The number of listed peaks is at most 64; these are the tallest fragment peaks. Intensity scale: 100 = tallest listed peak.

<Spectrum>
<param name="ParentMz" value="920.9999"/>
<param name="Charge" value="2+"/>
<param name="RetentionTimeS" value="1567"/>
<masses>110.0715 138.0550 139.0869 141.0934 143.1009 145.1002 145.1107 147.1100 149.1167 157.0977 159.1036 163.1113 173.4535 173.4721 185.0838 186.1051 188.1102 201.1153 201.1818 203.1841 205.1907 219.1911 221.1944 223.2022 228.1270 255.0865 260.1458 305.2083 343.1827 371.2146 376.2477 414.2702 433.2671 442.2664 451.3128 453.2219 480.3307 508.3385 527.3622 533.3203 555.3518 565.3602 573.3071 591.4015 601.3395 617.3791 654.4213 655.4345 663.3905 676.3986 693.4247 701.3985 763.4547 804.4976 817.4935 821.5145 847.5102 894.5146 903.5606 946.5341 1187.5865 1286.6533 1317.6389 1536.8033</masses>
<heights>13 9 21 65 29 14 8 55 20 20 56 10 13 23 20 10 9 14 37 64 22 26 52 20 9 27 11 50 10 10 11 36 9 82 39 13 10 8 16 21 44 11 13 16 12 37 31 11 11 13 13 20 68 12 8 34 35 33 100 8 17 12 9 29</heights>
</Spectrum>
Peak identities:
m/z 110.0715: imm H
m/z 414.2702: a1+
m/z 442.2664: b1+
m/z 451.3128: y1+
m/z 527.3622: a2+
m/z 555.3518: b2+
m/z 565.3602: y2+
m/z 654.4213: b3+
m/z 676.3986: y3-NH3+
m/z 693.4247: y3+
m/z 817.4935: b4+
m/z 946.5341: b5+
m/z 1187.5865: y7+
m/z 1286.6533: y8+
Best hit: [iTRAQ8plex]-HLVYESDQNK[iTRAQ8plex]
Chance of being right: 99%
Molecular formula: C67[13C]14H129N21[15N]2O25 | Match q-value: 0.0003 | Neutral mass: 1839.985 Da | Stretches of unproven order: S6-D7

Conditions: Organism: Sus scrofa domesticus. Sample conditions: run type: fraction series; strain: Duroc x Landrace x Large White crossbred; material: longissimus dorsi skeletal muscle; multiplexed diets: control (1.31% lysine), lysine deficiency (0.83% lysine), lysine rescue, pooled reference; fraction: 8. Proteins were digested with trypsin. Fragmentation was carried out by HCD, with Orbitrap Fusion as the instrument.